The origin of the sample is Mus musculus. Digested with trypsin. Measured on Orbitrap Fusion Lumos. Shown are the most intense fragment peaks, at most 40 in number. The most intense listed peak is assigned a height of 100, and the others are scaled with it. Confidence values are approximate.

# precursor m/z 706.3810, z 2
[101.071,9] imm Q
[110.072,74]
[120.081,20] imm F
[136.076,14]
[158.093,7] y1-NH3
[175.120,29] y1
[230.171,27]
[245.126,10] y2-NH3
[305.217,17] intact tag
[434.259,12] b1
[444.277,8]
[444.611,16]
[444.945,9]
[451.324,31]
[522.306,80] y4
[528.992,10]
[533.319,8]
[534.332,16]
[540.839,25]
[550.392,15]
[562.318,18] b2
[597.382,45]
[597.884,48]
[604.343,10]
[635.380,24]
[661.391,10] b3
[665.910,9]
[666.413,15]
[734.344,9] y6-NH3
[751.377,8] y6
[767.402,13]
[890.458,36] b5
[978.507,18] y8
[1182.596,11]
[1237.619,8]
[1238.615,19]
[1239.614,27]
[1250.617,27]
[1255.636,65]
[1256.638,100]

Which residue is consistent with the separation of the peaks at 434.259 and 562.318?
Gap 128.059: glutamine (Q), residue mass 128.059.

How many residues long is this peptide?
The peptide is 9 residues long.

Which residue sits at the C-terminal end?
R = arginine.

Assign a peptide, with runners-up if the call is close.
(tmtpro)-EQVNDLFSR (prob. 99%)

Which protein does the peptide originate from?
General transcription factor II-I repeat domain-containing protein 2 (Gtf2ird2, Q99NI3), residues 330 to 338 (not unique: other genes encoding it, 1).